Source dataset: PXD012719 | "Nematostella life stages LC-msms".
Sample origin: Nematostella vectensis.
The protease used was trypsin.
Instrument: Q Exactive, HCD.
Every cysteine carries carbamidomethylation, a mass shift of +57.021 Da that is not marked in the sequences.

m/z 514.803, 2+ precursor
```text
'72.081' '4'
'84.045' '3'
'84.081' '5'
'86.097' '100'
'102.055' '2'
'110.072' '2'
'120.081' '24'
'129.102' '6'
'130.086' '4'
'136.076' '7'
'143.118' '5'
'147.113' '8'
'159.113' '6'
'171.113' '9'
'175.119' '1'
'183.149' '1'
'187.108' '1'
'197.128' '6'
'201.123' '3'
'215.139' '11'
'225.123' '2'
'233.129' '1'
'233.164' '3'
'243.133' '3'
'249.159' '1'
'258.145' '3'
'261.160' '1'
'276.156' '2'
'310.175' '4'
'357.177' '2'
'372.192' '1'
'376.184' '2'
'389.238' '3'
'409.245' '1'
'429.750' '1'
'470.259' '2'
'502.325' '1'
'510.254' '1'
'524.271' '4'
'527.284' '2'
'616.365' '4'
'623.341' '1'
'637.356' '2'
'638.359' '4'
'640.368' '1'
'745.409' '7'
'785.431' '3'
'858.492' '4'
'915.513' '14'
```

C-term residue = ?
It is lysine (K).

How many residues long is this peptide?
A total of 9 residues.

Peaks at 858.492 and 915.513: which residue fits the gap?
Difference 57.021, in line with glycine (G) (residue mass 57.021).

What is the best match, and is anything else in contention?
{"IGLENLLEK": "99%"}

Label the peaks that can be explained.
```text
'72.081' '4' ?
'84.045' '3' imm E-H2O
'84.081' '5' imm K-NH3
'86.097' '100' imm L/I
'102.055' '2' imm E
'110.072' '2' ?
'120.081' '24' ?
'129.102' '6' y1-H2O
'130.086' '4' y1-NH3
'136.076' '7' ?
'143.118' '5' a2
'147.113' '8' y1
'159.113' '6' ?
'171.113' '9' b2
'175.119' '1' ?
'183.149' '1' ?
'187.108' '1' ?
'197.128' '6' ?
'201.123' '3' ?
'215.139' '11' internal LE-CO
'225.123' '2' internal LE-H2O
'233.129' '1' ?
'233.164' '3' ?
'243.133' '3' internal LE
'249.159' '1' ?
'258.145' '3' y2-H2O
'261.160' '1' ?
'276.156' '2' y2
'310.175' '4' ?
'357.177' '2' internal LEN
'372.192' '1' ?
'376.184' '2' ?
'389.238' '3' y3
'409.245' '1' ?
'429.750' '1' y7²⁺
'470.259' '2' internal LENL
'502.325' '1' y4
'510.254' '1' b5-NH3
'524.271' '4' ?
'527.284' '2' b5
'616.365' '4' y5
'623.341' '1' b6-NH3
'637.356' '2' ?
'638.359' '4' ?
'640.368' '1' b6
'745.409' '7' y6
'785.431' '3' ?
'858.492' '4' y7
'915.513' '14' y8
```

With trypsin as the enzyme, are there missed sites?
The peptide contains none.

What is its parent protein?
Vesicle tethering protein Uso1/P115-like head domain-containing protein (NEMVEDRAFT_v1g181511, A7RSQ0), residues 574 to 582.

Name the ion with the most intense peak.
Ion imm L/I is the peak at m/z 86.097: the immonium ion of leucine or isoleucine.